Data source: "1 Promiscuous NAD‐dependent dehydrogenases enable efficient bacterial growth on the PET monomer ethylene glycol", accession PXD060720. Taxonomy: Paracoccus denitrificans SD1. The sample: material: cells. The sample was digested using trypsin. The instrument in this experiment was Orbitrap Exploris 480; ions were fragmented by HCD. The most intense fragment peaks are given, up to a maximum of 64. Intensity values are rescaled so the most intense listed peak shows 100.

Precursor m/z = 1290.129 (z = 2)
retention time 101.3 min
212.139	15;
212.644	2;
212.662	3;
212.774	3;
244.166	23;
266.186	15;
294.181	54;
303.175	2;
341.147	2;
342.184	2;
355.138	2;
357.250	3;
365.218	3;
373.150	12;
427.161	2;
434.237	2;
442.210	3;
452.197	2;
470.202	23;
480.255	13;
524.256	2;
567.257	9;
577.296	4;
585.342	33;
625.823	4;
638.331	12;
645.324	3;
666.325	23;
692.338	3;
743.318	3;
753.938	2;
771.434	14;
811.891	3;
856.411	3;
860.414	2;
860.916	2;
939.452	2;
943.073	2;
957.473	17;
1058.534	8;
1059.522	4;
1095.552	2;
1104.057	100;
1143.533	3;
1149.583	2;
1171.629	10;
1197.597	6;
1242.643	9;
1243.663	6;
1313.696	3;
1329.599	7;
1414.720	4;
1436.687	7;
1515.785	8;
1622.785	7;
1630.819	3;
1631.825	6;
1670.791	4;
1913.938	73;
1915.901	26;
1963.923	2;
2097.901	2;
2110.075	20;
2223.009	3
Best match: ADWPPVPADDTTAALTGEWPMLPK
Confidence in the match: near certain
Mods: none
Chemical formula: C118H175N27O36S
Calculated mass: 2578.2414 Da
Backbone bonds with an ion: 16 of 23
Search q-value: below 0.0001
From protein: 2-oxoglutarate dehydrogenase E1 component (Pden_0555, A1AZH3)
Position in protein: 68-91
Protein's organism: Paracoccus denitrificans
Residues the ladder does not order: A1-W3, P7-D9, G17-E18, P20-M21, P23-K24
What each peak is: y2 244.166, int. PPV 294.181, int. PML 342.184, b3-H2O 355.138, y3 357.250, int. PVPA 365.218, b3 373.150, a4 442.210, b4-H2O 452.197, b4 470.202, b5 567.257, int. PPVPAD 577.296, y5 585.342, a6 638.331, b6 666.325, y6 771.434, y8 957.473, y9 1058.534, y21-NH3 2+ 1095.552, y21 2+ 1104.057, y10 1171.629, y11 1242.643, y12 1313.696, y13 1414.720, y14 1515.785, b16 1622.785, y15 1630.819, y15 iso1 1631.825, y18 1913.938, y20 2110.075, b21 2223.009